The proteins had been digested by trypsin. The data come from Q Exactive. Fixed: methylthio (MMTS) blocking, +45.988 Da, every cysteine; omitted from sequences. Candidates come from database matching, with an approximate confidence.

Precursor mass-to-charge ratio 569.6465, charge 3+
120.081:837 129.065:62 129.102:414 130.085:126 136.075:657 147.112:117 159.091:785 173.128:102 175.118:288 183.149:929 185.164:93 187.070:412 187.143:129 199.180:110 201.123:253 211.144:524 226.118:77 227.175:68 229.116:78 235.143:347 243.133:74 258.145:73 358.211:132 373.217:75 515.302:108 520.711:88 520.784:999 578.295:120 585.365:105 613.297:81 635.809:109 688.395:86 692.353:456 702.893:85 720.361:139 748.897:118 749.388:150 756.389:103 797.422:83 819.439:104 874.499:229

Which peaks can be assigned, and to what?
175.12 (y1 +R), 515.30 (y4 +PSR), 520.78 (y8(2+)), 578.30 (y9(2+) +D), 635.81 (y10(2+) +D), 692.35 (y11(2+) +I), 748.90 (y12(2+) +I), 797.42 (y13(2+) +P), 211.14 (b2 +IP), 183.15 (a2), 199.18 (internal II-28), 201.12 (internal ID-28), 227.18 (internal II), 229.12 (internal ID), 243.13 (internal EL), 159.09 (imm W)

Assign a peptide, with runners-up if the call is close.
IPIIDDPELWPSRR [almost certain]

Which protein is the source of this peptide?
Guanine nucleotide-binding protein subunit beta 1 (GPB1, Q08886), residues 591 to 604.